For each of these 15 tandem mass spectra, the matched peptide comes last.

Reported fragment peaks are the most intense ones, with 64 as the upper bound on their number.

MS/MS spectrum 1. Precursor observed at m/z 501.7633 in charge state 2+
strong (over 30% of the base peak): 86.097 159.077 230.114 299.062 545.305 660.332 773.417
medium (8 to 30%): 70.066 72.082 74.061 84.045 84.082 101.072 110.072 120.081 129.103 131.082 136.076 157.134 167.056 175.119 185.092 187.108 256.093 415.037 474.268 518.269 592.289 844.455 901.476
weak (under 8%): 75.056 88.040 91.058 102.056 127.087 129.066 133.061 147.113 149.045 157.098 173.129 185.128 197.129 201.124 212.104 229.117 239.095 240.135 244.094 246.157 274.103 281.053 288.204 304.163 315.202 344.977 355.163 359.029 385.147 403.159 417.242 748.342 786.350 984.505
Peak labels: 175.119 = y1; 304.163 = y2; 417.242 = y3; 474.268 = y4; 545.305 = y5; 660.332 = y6; 773.417 = y7; 844.455 = y8; 901.476 = y9; 159.077 = b2; 230.114 = b3; 212.104 = b3-18; 74.061 = a1; 131.082 = a2; 101.072 = int GA-28; 129.066 = int GA; 157.134 = int AI-28; 185.128 = int AI; 201.124 = int ID-28; 229.117 = int ID; 244.094 = int DAG; 84.045 = immonium E-18; 86.097 = immonium L/I; 88.040 = immonium D; 102.056 = immonium E
Proposed sequence: TGAIDAGIER
Confidence in the match: almost certain
Not ruled out: nothing close
Monoisotopic mass: 1001.5142 Da; Measured neutral mass: 1001.512 Da; Order taken from the database: none

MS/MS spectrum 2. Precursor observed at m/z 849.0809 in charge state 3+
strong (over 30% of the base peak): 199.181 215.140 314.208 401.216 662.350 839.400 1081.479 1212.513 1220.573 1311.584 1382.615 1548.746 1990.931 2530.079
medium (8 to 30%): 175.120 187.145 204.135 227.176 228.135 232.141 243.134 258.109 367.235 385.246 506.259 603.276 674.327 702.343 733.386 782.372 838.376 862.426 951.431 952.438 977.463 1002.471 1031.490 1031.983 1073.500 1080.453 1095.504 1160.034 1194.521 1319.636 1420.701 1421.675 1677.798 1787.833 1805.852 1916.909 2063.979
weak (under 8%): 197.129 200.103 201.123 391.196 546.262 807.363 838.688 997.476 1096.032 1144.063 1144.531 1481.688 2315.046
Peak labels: 175.120 = y1; 401.216 = y3; 603.276 = y5; 702.343 = y6; 839.400 = y7; 1002.471 = y8; 1073.500 = y9; 1220.573 = y10; 1319.636 = y11; 1420.701 = y12; 1548.746 = y14; 1677.798 = y15; 1805.852 = y16; 1990.931 = y18; 1031.490 = y19^2; 1095.504 = y21^2; 1160.034 = y22^2; 227.176 = b2; 1787.833 = y16-18; 1916.909 = y17-17; 199.181 = a2; 200.103 = int GAA; 201.123 = int TV; 215.140 = int LE-28; 243.134 = int LE; 258.109 = int QE
Proposed sequence: LLEGAAGQQEGATVFAYHVSDPER
Confidence in the match: almost certain
Not ruled out: nothing close
Monoisotopic mass: 2544.2245 Da; Measured neutral mass: 2544.221 Da; Order taken from the database: G4-A5, G7-Q8, G11-A12, S20-D21, P22-E23

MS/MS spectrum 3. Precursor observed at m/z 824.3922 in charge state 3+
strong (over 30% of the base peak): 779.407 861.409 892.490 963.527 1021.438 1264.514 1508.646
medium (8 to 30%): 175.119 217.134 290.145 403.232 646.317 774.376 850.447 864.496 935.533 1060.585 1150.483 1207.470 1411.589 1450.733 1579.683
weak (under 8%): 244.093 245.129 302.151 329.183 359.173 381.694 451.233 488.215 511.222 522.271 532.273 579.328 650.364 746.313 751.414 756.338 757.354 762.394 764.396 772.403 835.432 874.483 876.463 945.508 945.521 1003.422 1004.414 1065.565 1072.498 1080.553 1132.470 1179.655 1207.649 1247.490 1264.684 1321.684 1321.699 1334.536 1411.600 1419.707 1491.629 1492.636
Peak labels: 175.119 = y1; 290.145 = y2; 403.232 = y3; 532.273 = y4; 646.317 = y5; 774.376 = y6; 861.409 = y7; 1021.438 = y8; 511.222 = y8^2; 1150.483 = y9; 1264.514 = y11; 1411.589 = y12; 1508.646 = y13; 1579.683 = y14; 329.183 = b3; 579.328 = b5; 650.364 = b6; 779.407 = b7; 892.490 = b8; 963.527 = b9; 1060.585 = b10; 1207.649 = b11; 1321.684 = b13; 1450.733 = b14; 757.354 = y6-17; 1003.422 = y8-18; 1004.414 = y8-17; 1132.470 = y9-18; 1247.490 = y11-17; 1491.629 = y13-17; 746.313 = y13-17^2; 381.694 = b7-17^2; 874.483 = b8-18; 945.521 = b9-18; 751.414 = a7; 864.496 = a8; 935.533 = a9; 1179.655 = a11; 217.134 = int PF-28; 244.093 = int NE; 245.129 = int PF; 302.151 = int PFG; 359.173 = int PFGG; 451.233 = int AELH; 488.215 = int PFGGE
Proposed sequence: KAELHAEIAPFGGEC[+57.0215]SQNEIDR
Confidence in the match: almost certain
Not ruled out: nothing close
Monoisotopic mass: 2470.1547 Da; Measured neutral mass: 2470.155 Da; Order taken from the database: K1-E3, L4-H5

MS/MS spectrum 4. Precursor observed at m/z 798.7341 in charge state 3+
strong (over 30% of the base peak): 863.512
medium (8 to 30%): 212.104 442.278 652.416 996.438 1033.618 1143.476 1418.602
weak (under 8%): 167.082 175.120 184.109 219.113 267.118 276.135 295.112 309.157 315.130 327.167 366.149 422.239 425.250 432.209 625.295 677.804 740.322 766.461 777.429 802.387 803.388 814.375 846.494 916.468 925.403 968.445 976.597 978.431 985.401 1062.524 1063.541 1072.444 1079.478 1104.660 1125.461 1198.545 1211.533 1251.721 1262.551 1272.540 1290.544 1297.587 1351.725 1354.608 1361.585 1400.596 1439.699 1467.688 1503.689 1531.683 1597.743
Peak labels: 175.120 = y1; 442.278 = y4; 652.416 = y6; 766.461 = y7; 863.512 = y8; 976.597 = y9; 1033.618 = y10; 1104.660 = y11; 1251.721 = y12; 625.295 = b6; 740.322 = b7; 925.403 = b9; 996.438 = b10; 1143.476 = b11; 1290.544 = b12; 1361.585 = b13; 1418.602 = b14; 1531.683 = b15; 425.250 = y4-17; 978.431 = b10-18; 1079.478 = b11-64; 1125.461 = b11-18; 1272.540 = b12-18; 1297.587 = b13-64; 1354.608 = b14-64; 1400.596 = b14-18; 1467.688 = b15-64; 968.445 = b19-17^2; 1262.551 = a12; 1503.689 = a15; 184.109 = int PN-28; 212.104 = int PN; 219.113 = int FA; 267.118 = int M[+15.9949]F-28; 276.135 = int FAG; 295.112 = int M[+15.9949]F; 309.157 = int PNP; 366.149 = int AM[+15.9949]F; 422.239 = int LPNP
Proposed sequence: ASSIEHDGQAM[+15.9949]FAGLPNPLPVAR
Confidence in the match: almost certain
Not ruled out: nothing close
Monoisotopic mass: 2393.1798 Da; Measured neutral mass: 2393.180 Da; Order taken from the database: A1-H6, G8-Q9, P18-L19, P20-A22

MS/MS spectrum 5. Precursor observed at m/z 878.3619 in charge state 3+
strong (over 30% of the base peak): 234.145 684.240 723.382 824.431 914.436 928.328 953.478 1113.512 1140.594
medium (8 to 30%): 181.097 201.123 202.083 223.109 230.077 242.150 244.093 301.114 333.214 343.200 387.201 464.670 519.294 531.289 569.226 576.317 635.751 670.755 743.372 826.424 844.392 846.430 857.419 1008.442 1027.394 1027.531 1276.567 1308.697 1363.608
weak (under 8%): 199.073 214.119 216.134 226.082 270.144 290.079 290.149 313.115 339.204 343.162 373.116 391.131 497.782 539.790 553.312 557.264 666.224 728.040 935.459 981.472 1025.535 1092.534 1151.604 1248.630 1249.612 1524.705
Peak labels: 234.145 = y2; 333.214 = y3; 519.294 = y4; 576.317 = y5; 723.382 = y6; 824.431 = y7; 953.478 = y8; 1113.512 = y9; 557.264 = y9^2; 1276.567 = y10; 1363.608 = y11; 230.077 = b2; 301.114 = b3; 684.240 = b6; 928.328 = b8; 464.670 = b8^2; 1027.394 = b9; 635.751 = b11^2; 216.134 = y2-18; 935.459 = y8-18; 666.224 = b6-18; 670.755 = b12-17^2; 202.083 = a2; 214.119 = int VN; 226.082 = int NE-18; 244.093 = int NE; 290.079 = int C[+57.0215]E; 343.162 = int VNE; 373.116 = int C[+57.0215]ET-18; 391.131 = int C[+57.0215]ET
Proposed sequence: NDAMHDPM[+15.9949]VNESYC[+57.0215]ETFGWVSK
Confidence in the match: almost certain
Not ruled out: nothing close
Monoisotopic mass: 2632.0669 Da; Measured neutral mass: 2632.064 Da; Order taken from the database: N1-D2, M4-D6, P7-M8, N10-E11, S21-K22

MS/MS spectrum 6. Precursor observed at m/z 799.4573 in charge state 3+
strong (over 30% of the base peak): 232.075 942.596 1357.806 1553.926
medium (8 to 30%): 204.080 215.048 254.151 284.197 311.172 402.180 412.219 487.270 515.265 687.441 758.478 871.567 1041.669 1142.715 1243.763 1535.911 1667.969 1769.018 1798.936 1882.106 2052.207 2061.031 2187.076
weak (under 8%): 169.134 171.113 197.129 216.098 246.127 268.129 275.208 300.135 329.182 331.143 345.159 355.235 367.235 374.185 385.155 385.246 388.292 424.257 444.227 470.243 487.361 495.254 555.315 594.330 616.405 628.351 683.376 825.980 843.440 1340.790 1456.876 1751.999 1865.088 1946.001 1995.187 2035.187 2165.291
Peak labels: 275.208 = y2; 388.292 = y3; 487.361 = y4; 616.405 = y5; 687.441 = y6; 758.478 = y7; 871.567 = y8; 942.596 = y9; 1041.669 = y10; 1142.715 = y11; 1243.763 = y12; 1357.806 = y13; 1456.876 = y14; 1553.926 = y15; 1667.969 = y16; 1769.018 = y17; 1882.106 = y18; 1995.187 = y19; 2052.207 = y20; 2165.291 = y21; 232.075 = b2; 345.159 = b3; 402.180 = b4; 515.265 = b5; 628.351 = b6; 843.440 = b8; 1340.790 = y13-17; 1535.911 = y15-18; 825.980 = y16-17^2; 1751.999 = y17-17; 1865.088 = y18-17; 2035.187 = y20-17; 204.080 = a2; 374.185 = a4; 487.270 = a5; 169.134 = int PV-28; 171.113 = int IG; 197.129 = int PV; 216.098 = int TN; 284.197 = int IGI; 311.172 = int NPV; 329.182 = int ITN; 331.143 = int C[+57.0215]IG; 355.235 = int VAIA; 385.246 = int GIIT; 412.219 = int TNPV; 444.227 = int C[+57.0215]IGI
Proposed sequence: AC[+57.0215]IGIITNPVNTTVAIAAEVLKK
Confidence in the match: almost certain
Not ruled out: nothing close
Monoisotopic mass: 2395.3509 Da; Measured neutral mass: 2395.350 Da; Order taken from the database: A1-C2

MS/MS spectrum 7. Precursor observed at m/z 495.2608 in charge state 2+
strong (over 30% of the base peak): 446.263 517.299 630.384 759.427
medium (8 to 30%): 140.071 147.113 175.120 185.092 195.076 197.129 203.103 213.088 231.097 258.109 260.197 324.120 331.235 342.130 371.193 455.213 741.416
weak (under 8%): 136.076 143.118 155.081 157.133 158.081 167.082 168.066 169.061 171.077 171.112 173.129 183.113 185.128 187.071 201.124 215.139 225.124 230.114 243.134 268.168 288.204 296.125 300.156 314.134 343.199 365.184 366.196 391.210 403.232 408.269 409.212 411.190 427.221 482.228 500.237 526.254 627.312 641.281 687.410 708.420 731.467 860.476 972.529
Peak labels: 147.113 = y1; 260.197 = y2; 331.235 = y3; 446.263 = y4; 517.299 = y5; 630.384 = y6; 759.427 = y7; 860.476 = y8; 231.097 = b2; 741.416 = y7-18; 213.088 = b2-18; 342.130 = b3-18; 455.213 = b4-18; 526.254 = b5-18; 641.281 = b6-18; 203.103 = a2; 157.133 = int LA-28; 185.128 = int LA; 187.071 = int AD; 215.139 = int EL-28; 225.124 = int EL-18; 243.134 = int EL; 258.109 = int ADA; 300.156 = int LAD; 371.193 = int LADA
Proposed sequence: ETELADAIK
Confidence in the match: almost certain
Not ruled out: nothing close
Monoisotopic mass: 988.5077 Da; Measured neutral mass: 988.507 Da; Order taken from the database: none

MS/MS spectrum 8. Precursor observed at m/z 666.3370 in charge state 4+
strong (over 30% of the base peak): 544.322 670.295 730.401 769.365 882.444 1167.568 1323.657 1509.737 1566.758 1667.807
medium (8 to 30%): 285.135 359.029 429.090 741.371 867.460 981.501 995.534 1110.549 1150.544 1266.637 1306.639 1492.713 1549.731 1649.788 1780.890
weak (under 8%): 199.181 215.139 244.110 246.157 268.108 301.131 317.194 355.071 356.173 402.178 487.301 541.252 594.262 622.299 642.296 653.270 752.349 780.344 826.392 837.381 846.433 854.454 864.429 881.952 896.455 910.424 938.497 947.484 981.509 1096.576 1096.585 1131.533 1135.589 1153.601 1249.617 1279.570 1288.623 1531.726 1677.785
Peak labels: 246.157 = y2; 317.194 = y3; 487.301 = y5; 544.322 = y6; 730.401 = y7; 867.460 = y8; 981.501 = y9; 1110.549 = y10; 1167.568 = y11; 1266.637 = y12; 1323.657 = y13; 1509.737 = y14; 1566.758 = y15; 1667.807 = y16; 1780.890 = y17; 947.484 = y18^2; 285.135 = b2; 356.173 = b3; 541.252 = b5; 670.295 = b6; 769.365 = b7; 882.444 = b8; 995.534 = b9; 1096.576 = b10; 1153.601 = b11; 1150.544 = y11-17; 1249.617 = y12-17; 1306.639 = y13-17; 1492.713 = y14-17; 1549.731 = y15-17; 1649.788 = y16-18; 881.952 = y17-18^2; 653.270 = b6-17; 1135.589 = b11-18; 642.296 = a6; 741.371 = a7; 854.454 = a8; 215.139 = int LT; 244.110 = int GW; 301.131 = int GWG; 402.178 = int TGWG
Proposed sequence: FHAGQEVLLTGWGVGENHWGGLAAR
Confidence in the match: almost certain
Not ruled out: nothing close
Monoisotopic mass: 2661.3201 Da; Measured neutral mass: 2661.319 Da; Order taken from the database: F1-H2, G4-Q5, G21-L22, A24-R25

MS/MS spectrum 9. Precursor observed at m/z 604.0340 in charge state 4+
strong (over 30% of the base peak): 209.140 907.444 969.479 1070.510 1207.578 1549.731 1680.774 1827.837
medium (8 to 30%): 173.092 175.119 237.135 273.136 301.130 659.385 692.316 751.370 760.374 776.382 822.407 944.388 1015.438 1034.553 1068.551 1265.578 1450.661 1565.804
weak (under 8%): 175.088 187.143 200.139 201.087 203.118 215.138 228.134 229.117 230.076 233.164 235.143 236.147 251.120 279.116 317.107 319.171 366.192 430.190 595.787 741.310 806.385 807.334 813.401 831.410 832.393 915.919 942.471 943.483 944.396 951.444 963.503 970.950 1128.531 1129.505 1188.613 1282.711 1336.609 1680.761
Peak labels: 175.119 = y1; 319.171 = y3; 692.316 = y6; 807.334 = y7; 944.396 = y8; 1015.438 = y9; 1128.531 = y10; 1265.578 = y11; 1336.609 = y12; 1450.661 = y13; 1549.731 = y14; 1680.774 = y15; 1827.837 = y16; 970.950 = y17^2; 317.107 = int SDN; 430.190 = int SDNL
Proposed sequence: VGSDNLFMVNAHIAHDC[+57.0215]NVGSR
Confidence in the match: almost certain
Not ruled out: nothing close
Monoisotopic mass: 2412.1063 Da; Measured neutral mass: 2412.107 Da; Order taken from the database: V1-N5, C17-V19, G20-S21

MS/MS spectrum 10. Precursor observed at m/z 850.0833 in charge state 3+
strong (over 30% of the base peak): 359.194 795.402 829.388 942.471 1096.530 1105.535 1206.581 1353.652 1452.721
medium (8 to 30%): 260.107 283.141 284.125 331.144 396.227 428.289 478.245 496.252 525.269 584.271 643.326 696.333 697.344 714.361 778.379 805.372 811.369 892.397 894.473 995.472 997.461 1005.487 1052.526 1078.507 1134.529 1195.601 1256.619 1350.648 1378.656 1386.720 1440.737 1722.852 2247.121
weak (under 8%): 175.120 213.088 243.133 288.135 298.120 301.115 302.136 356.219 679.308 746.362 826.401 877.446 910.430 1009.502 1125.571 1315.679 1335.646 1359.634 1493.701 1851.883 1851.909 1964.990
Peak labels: 359.194 = y3; 496.252 = y4; 643.326 = y5; 714.361 = y6; 829.388 = y7; 942.471 = y8; 1105.535 = y9; 1206.581 = y10; 1353.652 = y11; 1452.721 = y12; 1722.852 = y15; 1851.883 = y16; 1964.990 = y17; 2247.121 = y20; 302.136 = b3; 584.271 = b6; 826.401 = b8; 997.461 = b10; 1096.530 = b11; 1195.601 = b12; 478.245 = y4-18; 811.369 = y7-18; 1335.646 = y11-18; 284.125 = b3-18; 213.088 = int DP; 243.133 = int IE; 283.141 = int PGQ; 301.115 = int EGN; 396.227 = int PGQI; 525.269 = int FTYL
Proposed sequence: VSDPGQIEGNVVFTYLDAFHPDK
Confidence in the match: almost certain
Not ruled out: nothing close
Monoisotopic mass: 2547.2282 Da; Measured neutral mass: 2547.228 Da; Order taken from the database: V1-D3, P4-Q6, G9-N10, P21-K23

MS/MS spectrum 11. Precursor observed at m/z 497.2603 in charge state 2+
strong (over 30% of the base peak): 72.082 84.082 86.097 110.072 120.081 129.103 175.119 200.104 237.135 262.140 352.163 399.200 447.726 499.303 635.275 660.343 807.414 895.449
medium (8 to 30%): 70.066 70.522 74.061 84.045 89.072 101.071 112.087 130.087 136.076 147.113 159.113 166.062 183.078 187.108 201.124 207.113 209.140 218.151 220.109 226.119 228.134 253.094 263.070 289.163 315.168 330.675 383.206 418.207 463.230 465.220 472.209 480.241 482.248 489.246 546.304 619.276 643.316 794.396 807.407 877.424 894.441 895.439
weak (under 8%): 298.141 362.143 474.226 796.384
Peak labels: 175.119 = y1; 289.163 = y2; 418.207 = y3; 546.304 = y4; 660.343 = y5; 330.675 = y5^2; 807.414 = y6; 894.441 = y7; 447.726 = y7^2; 187.108 = b2; 643.316 = y5-17; 877.424 = y7-17; 159.113 = a2; 72.082 = immonium V; 84.045 = immonium E-18; 84.082 = immonium K-17; 112.087 = immonium R-17; 120.081 = immonium F
Proposed sequence: VSFNKENR
Confidence in the match: almost certain
Not ruled out: nothing close
Monoisotopic mass: 992.5039 Da; Measured neutral mass: 992.506 Da; Order taken from the database: none

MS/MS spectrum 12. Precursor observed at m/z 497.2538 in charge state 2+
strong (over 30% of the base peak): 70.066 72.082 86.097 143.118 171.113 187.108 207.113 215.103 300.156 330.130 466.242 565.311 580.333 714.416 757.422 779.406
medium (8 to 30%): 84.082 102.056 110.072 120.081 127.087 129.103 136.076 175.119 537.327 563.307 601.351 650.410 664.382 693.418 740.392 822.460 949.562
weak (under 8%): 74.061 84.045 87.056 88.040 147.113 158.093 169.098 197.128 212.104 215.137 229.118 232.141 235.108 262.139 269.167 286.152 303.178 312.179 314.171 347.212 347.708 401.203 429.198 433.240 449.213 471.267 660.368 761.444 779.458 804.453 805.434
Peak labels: 175.119 = y1; 232.141 = y2; 303.178 = y3; 466.242 = y4; 565.311 = y5; 664.382 = y6; 779.406 = y7; 215.103 = b2; 330.130 = b3; 429.198 = b4; 158.093 = y1-17; 286.152 = y3-17; 449.213 = y4-17; 88.040 = a1; 187.108 = a2; 401.203 = a4; 314.171 = int VDV; 72.082 = immonium V; 136.076 = immonium Y
Proposed sequence: DVDVVYAGR
Confidence in the match: almost certain
Not ruled out: nothing close
Monoisotopic mass: 992.4927 Da; Measured neutral mass: 992.493 Da; Order taken from the database: D1-V2

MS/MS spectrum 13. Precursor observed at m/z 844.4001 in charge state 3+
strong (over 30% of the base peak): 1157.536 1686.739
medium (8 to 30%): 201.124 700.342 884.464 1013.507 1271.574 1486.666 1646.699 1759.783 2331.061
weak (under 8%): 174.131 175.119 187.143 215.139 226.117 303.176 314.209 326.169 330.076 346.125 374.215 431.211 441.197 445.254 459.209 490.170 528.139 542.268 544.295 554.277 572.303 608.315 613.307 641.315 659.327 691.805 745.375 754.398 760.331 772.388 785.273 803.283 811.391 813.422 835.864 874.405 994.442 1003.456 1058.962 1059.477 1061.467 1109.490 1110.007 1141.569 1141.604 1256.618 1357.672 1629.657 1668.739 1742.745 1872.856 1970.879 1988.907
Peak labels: 175.119 = y1; 303.176 = y2; 374.215 = y3; 445.254 = y4; 608.315 = y5; 745.375 = y6; 874.405 = y7; 1003.456 = y8; 1157.536 = y10; 1271.574 = y11; 1486.666 = y13; 1646.699 = y14; 1759.783 = y15; 1872.856 = y16; 994.442 = y17^2; 1058.962 = y18^2; 1109.490 = y19^2; 2331.061 = y20; 201.124 = b2; 314.209 = b3; 544.295 = b5; 659.327 = b6; 691.805 = y12-17^2; 1629.657 = y14-17; 1742.745 = y15-17; 1970.879 = y17-17; 641.315 = b6-18; 754.398 = b7-18; 187.143 = int LT-28; 215.139 = int LT; 346.125 = int TED; 459.209 = int LTED; 490.170 = int C[+57.0215]SQN
Proposed sequence: TVLTEDILC[+57.0215]SQNPGEEHYAAQR
Confidence in the match: almost certain
Not ruled out: nothing close
Monoisotopic mass: 2530.1758 Da; Measured neutral mass: 2530.178 Da; Order taken from the database: T1-V2, S10-Q11, P13-G14

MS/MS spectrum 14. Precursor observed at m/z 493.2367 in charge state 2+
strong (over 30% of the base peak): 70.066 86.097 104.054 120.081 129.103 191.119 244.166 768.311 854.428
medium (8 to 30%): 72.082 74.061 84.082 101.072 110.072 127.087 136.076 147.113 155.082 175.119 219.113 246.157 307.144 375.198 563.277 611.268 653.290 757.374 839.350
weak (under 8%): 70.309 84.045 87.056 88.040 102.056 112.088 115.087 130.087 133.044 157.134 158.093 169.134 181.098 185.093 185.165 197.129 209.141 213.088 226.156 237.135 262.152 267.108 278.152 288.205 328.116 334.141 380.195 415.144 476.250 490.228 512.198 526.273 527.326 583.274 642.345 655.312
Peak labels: 147.113 = y1; 244.166 = y2; 527.326 = y5; 642.345 = y6; 757.374 = y7; 854.428 = y8; 129.103 = y1-18; 130.087 = y1-17; 226.156 = y2-18; 328.116 = int PDD; 415.144 = int PDDS; 512.198 = int PDDSP; 611.268 = int PDDSPV; 70.066 = immonium P; 72.082 = immonium V; 84.082 = immonium K-17; 88.040 = immonium D; 104.054 = immonium M
Proposed sequence: MPDDSPVPK
Confidence in the match: almost certain
Not ruled out: nothing close
Monoisotopic mass: 984.4586 Da; Measured neutral mass: 984.459 Da; Order taken from the database: S5-V7

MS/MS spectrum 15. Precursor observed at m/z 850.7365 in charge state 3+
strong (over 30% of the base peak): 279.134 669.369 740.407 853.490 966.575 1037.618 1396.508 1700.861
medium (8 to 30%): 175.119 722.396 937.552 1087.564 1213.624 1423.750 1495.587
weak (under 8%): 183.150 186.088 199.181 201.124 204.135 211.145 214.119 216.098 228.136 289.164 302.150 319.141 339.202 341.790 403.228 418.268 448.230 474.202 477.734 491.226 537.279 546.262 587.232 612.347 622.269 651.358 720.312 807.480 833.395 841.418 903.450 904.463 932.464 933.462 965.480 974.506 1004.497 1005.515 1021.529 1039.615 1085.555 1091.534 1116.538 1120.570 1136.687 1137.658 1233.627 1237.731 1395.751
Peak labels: 204.135 = y2; 418.268 = y4; 612.347 = y6; 669.369 = y7; 740.407 = y8; 853.490 = y9; 966.575 = y10; 1037.618 = y11; 1136.687 = y12; 1237.731 = y13; 491.226 = b5; 622.269 = b6; 201.124 = y4-17^2; 651.358 = y7-18; 722.396 = y8-18; 302.150 = b3-18; 474.202 = b5-17; 1396.508 = b13-18; 1495.587 = b14-18; 186.088 = int AGG; 319.141 = int FGN
Proposed sequence: ATFGNMGM[+15.9949]NDEETVALIAGGHTLGK
Confidence in the match: highly likely
Not ruled out: ATFGNM[+15.9949]GMNDEETVALIAGGHTLGK, less likely
Monoisotopic mass: 2549.1890 Da; Measured neutral mass: 2549.188 Da; Order taken from the database: A1-N5, G7-E12, G20-H21, T22-L23, G24-K25

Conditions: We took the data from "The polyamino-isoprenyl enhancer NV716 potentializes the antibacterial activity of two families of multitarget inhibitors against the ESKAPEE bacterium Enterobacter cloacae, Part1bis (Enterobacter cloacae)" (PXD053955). Sample: Enterobacter cloacae. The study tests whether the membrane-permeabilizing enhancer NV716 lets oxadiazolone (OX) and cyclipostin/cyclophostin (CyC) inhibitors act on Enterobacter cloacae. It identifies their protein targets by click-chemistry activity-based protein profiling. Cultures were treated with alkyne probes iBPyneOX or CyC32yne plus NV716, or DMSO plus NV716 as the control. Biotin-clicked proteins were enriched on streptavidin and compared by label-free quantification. Enzymatic digestion was performed using trypsin. The measurements were made on Q Exactive Plus. Fragments with a clear isotope pattern were recalculated as singly charged ions.